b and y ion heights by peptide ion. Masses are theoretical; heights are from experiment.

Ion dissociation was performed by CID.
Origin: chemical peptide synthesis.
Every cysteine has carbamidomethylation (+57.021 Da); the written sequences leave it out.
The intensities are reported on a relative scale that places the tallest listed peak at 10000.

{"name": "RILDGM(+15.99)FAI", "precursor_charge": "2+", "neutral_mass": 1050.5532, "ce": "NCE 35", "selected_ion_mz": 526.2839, "msms": [[203.139, 300, "y2"], [350.207, 200, "y3"], [383.277, 300, "b3"], [425.218, 2100, "b7^2"], [460.737, 10000, "b8^2"], [497.243, 400, "y4"], [498.303, 400, "b4"], [669.291, 200, "y6"], [702.360, 700, "b6"], [849.429, 1400, "b7"], [920.466, 1600, "b8"]]}

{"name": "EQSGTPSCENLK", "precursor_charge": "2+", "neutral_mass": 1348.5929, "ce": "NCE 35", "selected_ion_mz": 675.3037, "msms": [[258.108, 200, "b2"], [374.240, 200, "y3"], [424.203, 200, "y7^2"], [503.282, 800, "y4"], [546.753, 500, "y10^2"], [663.313, 500, "y5"], [750.345, 200, "y6"], [847.325, 10000, "b8"], [948.445, 400, "y8"], [1005.467, 500, "y9"], [1092.499, 1000, "y10"]]}

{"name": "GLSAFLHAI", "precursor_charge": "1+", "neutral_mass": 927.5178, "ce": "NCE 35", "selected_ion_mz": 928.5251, "msms": [[340.198, 1100, "y3"], [453.282, 500, "y4"], [476.250, 200, "b5"], [589.334, 300, "b6"], [600.350, 500, "y5"], [671.388, 300, "y6"], [726.393, 5498, "b7"], [758.420, 600, "y7"], [797.430, 10000, "b8"]]}

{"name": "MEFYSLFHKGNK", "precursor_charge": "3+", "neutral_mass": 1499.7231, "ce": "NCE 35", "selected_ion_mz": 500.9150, "msms": [[261.090, 1100, "b2"], [408.159, 300, "b3"], [422.245, 100, "y7^2"], [465.761, 400, "y8^2"], [547.293, 1100, "y9^2"], [620.795, 10000, "b10^2"], [677.816, 100, "b11^2"], [685.349, 4099, "y11^2"]]}

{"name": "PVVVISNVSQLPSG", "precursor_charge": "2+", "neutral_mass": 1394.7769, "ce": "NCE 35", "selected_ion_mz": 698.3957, "msms": [[260.124, 4299, "y3"], [296.197, 400, "b3"], [373.208, 1700, "y4"], [395.265, 600, "b4"], [501.267, 300, "y5"], [508.349, 1100, "b5"], [588.299, 5801, "y6"], [595.381, 1200, "b6"], [687.367, 400, "y7"], [709.424, 200, "b7"], [801.410, 400, "y8"], [808.493, 6699, "b8"], [888.442, 1200, "y9"], [895.525, 500, "b9"], [1001.526, 500, "y10"], [1023.583, 2600, "b10"], [1100.595, 500, "y11"], [1136.667, 10000, "b11"]]}

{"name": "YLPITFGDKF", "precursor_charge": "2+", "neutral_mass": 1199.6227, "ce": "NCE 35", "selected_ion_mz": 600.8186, "msms": [[277.155, 1700, "b2"], [294.181, 200, "y2"], [462.745, 10000, "y8^2"], [466.230, 200, "y4"], [487.292, 300, "b4"], [518.279, 400, "b9^2"], [519.287, 100, "y9^2"], [588.339, 200, "b5"], [613.298, 200, "y5"], [714.346, 500, "y6"], [735.408, 200, "b6"], [827.430, 100, "y7"], [907.456, 200, "b8"], [924.483, 6201, "y8"], [1035.551, 700, "b9"]]}

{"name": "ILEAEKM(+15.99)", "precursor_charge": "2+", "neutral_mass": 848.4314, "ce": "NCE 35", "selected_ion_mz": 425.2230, "msms": [[166.053, 800, "y1"], [227.175, 4600, "b2"], [294.148, 300, "y2"], [312.139, 100, "y5^2"], [342.700, 300, "b6^2"], [356.218, 1000, "b3"], [368.681, 400, "y6^2"], [494.228, 2100, "y4"], [556.298, 500, "b5"], [623.271, 10000, "y5"], [684.393, 600, "b6"], [736.355, 800, "y6"]]}

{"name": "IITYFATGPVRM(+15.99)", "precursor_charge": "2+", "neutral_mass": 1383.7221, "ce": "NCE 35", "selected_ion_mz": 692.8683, "msms": [[227.175, 500, "b2"], [322.154, 1600, "y2"], [328.223, 800, "b3"], [421.223, 200, "y3"], [447.729, 200, "y8^2"], [491.286, 500, "b4"], [518.276, 6499, "y4"], [529.260, 600, "y9^2"], [575.297, 10000, "y5"], [579.784, 3301, "y10^2"], [610.345, 1600, "b11^2"], [636.326, 1300, "y11^2"], [638.355, 1899, "b5"], [676.345, 4500, "y6"], [709.392, 1300, "b6"], [747.382, 5200, "y7"], [810.440, 2300, "b7"], [867.461, 2300, "b8"], [894.450, 3999, "y8"], [964.514, 100, "b9"], [1057.514, 1899, "y9"], [1063.582, 2000, "b10"], [1158.561, 3401, "y10"], [1219.683, 1500, "b11"]]}

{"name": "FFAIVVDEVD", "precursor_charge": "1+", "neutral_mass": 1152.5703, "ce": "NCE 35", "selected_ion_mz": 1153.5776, "msms": [[366.181, 200, "b3"], [479.265, 300, "b4"], [576.251, 300, "y5"], [578.334, 1500, "b5"], [675.320, 800, "y6"], [677.402, 1600, "b6"], [788.404, 300, "y7"], [792.429, 700, "b7"], [859.441, 200, "y8"], [921.472, 6899, "b8"], [1020.540, 10000, "b9"]]}

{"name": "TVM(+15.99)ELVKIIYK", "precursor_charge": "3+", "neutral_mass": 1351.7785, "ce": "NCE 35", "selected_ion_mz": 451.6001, "msms": [[201.123, 500, "b2"], [423.260, 200, "y3"], [503.321, 200, "y8^2"], [536.344, 200, "y4"], [576.839, 10000, "y9^2"], [626.373, 600, "y10^2"]]}

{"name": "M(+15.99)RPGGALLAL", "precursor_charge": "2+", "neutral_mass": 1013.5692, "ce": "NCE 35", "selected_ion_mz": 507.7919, "msms": [[203.139, 700, "y2"], [304.144, 200, "b2"], [316.223, 200, "y3"], [350.184, 200, "b7^2"], [406.726, 3000, "b8^2"], [442.245, 10000, "b9^2"], [586.277, 200, "b6"], [699.361, 900, "b7"], [711.440, 300, "y8"], [812.445, 1700, "b8"], [883.482, 400, "b9"]]}